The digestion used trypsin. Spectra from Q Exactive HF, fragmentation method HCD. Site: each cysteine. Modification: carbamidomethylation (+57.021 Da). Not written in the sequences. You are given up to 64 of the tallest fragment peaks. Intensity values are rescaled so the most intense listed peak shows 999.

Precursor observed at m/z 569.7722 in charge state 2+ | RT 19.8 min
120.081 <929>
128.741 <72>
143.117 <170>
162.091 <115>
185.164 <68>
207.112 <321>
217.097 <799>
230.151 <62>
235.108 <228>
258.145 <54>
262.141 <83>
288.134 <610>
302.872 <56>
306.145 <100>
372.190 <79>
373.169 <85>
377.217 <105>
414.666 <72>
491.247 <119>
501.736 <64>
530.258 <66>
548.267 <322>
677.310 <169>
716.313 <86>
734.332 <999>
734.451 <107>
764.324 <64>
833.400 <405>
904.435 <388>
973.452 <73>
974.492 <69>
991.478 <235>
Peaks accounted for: y2+ at 262.141; y4+ at 491.247; y5+ at 548.267; y6+ at 677.310; y7+ at 734.332; y8+ at 833.400; y9+ at 904.435; y10+ at 991.478; b2+ at 235.108; b3+ at 306.145; y3-H2O+ at 372.190; y3-NH3+ at 373.169; y5-H2O+ at 530.258; y10-H2O+ at 973.452; b2-H2O+ at 217.097; b3-H2O+ at 288.134; a2+ at 207.112; SAV internal at 258.145; F immonium at 120.081
Best match: FSAVGEGTQDK
Confidence: 99%
Alternatives: -
Molecular formula: C48H75N13O19
Calculated monoisotopic mass: 1137.5302 Da